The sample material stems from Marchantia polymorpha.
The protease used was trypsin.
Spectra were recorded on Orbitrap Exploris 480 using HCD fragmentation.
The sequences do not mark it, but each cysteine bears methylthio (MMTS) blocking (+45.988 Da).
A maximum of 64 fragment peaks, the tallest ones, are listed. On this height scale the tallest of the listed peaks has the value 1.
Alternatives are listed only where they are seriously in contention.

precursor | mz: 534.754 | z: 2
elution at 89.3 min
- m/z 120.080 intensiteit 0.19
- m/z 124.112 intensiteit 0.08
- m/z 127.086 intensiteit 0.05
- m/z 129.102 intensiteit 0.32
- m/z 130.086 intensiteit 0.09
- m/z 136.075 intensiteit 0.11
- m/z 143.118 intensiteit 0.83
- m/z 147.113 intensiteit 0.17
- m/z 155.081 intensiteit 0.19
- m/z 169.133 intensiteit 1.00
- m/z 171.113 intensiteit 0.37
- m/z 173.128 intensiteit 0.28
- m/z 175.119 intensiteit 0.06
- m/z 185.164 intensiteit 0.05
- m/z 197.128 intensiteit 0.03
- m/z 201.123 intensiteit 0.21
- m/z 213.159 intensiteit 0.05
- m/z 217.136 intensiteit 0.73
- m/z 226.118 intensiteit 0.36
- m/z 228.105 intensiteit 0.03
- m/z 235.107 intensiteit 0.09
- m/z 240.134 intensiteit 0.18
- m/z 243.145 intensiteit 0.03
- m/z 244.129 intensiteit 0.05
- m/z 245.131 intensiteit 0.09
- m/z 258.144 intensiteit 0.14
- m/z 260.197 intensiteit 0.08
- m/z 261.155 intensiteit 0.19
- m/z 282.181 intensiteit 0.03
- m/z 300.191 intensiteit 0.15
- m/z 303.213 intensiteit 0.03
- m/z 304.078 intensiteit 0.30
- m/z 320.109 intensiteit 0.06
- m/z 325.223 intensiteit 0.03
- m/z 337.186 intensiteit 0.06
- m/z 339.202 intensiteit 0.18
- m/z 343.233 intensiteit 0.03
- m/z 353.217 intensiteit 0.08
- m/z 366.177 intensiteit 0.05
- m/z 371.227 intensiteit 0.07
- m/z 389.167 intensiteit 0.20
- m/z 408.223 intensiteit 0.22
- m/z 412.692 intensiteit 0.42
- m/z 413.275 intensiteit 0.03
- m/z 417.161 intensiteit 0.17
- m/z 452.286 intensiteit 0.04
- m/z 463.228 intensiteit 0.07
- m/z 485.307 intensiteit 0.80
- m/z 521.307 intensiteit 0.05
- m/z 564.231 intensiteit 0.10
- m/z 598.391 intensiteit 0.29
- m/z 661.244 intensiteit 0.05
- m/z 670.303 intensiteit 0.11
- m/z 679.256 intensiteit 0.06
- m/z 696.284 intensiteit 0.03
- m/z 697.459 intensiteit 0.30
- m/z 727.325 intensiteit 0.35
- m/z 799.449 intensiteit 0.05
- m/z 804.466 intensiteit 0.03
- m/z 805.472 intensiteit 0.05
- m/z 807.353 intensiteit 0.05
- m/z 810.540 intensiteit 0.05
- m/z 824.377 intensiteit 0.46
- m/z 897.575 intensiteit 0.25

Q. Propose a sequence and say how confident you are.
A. LMPGCIFNK
Posterior probability: 99%

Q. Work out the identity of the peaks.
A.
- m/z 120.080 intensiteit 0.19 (immonium F)
- m/z 124.112 intensiteit 0.08 (n/a)
- m/z 127.086 intensiteit 0.05 (n/a)
- m/z 129.102 intensiteit 0.32 (y1-H2O)
- m/z 130.086 intensiteit 0.09 (y1-NH3)
- m/z 136.075 intensiteit 0.11 (n/a)
- m/z 143.118 intensiteit 0.83 (n/a)
- m/z 147.113 intensiteit 0.17 (y1)
- m/z 155.081 intensiteit 0.19 (n/a)
- m/z 169.133 intensiteit 1.00 (n/a)
- m/z 171.113 intensiteit 0.37 (n/a)
- m/z 173.128 intensiteit 0.28 (n/a)
- m/z 175.119 intensiteit 0.06 (n/a)
- m/z 185.164 intensiteit 0.05 (n/a)
- m/z 197.128 intensiteit 0.03 (n/a)
- m/z 201.123 intensiteit 0.21 (n/a)
- m/z 213.159 intensiteit 0.05 (n/a)
- m/z 217.136 intensiteit 0.73 (a2)
- m/z 226.118 intensiteit 0.36 (n/a)
- m/z 228.105 intensiteit 0.03 (n/a)
- m/z 235.107 intensiteit 0.09 (n/a)
- m/z 240.134 intensiteit 0.18 (n/a)
- m/z 243.145 intensiteit 0.03 (y2-H2O)
- m/z 244.129 intensiteit 0.05 (y2-NH3)
- m/z 245.131 intensiteit 0.09 (b2)
- m/z 258.144 intensiteit 0.14 (n/a)
- m/z 260.197 intensiteit 0.08 (n/a)
- m/z 261.155 intensiteit 0.19 (y2)
- m/z 282.181 intensiteit 0.03 (n/a)
- m/z 300.191 intensiteit 0.15 (n/a)
- m/z 303.213 intensiteit 0.03 (n/a)
- m/z 304.078 intensiteit 0.30 (internal-PGC)
- m/z 320.109 intensiteit 0.06 (internal-GCI)
- m/z 325.223 intensiteit 0.03 (n/a)
- m/z 337.186 intensiteit 0.06 (n/a)
- m/z 339.202 intensiteit 0.18 (n/a)
- m/z 343.233 intensiteit 0.03 (n/a)
- m/z 353.217 intensiteit 0.08 (n/a)
- m/z 366.177 intensiteit 0.05 (n/a)
- m/z 371.227 intensiteit 0.07 (n/a)
- m/z 389.167 intensiteit 0.20 (n/a)
- m/z 408.223 intensiteit 0.22 (y3)
- m/z 412.692 intensiteit 0.42 (y7^2)
- m/z 413.275 intensiteit 0.03 (n/a)
- m/z 417.161 intensiteit 0.17 (internal-PGCI)
- m/z 452.286 intensiteit 0.04 (n/a)
- m/z 463.228 intensiteit 0.07 (n/a)
- m/z 485.307 intensiteit 0.80 (n/a)
- m/z 521.307 intensiteit 0.05 (y4)
- m/z 564.231 intensiteit 0.10 (internal-PGCIF)
- m/z 598.391 intensiteit 0.29 (n/a)
- m/z 661.244 intensiteit 0.05 (n/a)
- m/z 670.303 intensiteit 0.11 (y5)
- m/z 679.256 intensiteit 0.06 (n/a)
- m/z 696.284 intensiteit 0.03 (n/a)
- m/z 697.459 intensiteit 0.30 (n/a)
- m/z 727.325 intensiteit 0.35 (y6)
- m/z 799.449 intensiteit 0.05 (n/a)
- m/z 804.466 intensiteit 0.03 (n/a)
- m/z 805.472 intensiteit 0.05 (n/a)
- m/z 807.353 intensiteit 0.05 (y7-NH3)
- m/z 810.540 intensiteit 0.05 (n/a)
- m/z 824.377 intensiteit 0.46 (y7)
- m/z 897.575 intensiteit 0.25 (n/a)
Probable second peptide in the scan: AVSLVLPQLK (2+, m/z 534.34): b2 171.113, b3 258.144, y2 260.197, b4 371.227, y4 485.307, y5 598.391, y6 697.459, y7 810.540, y8 897.575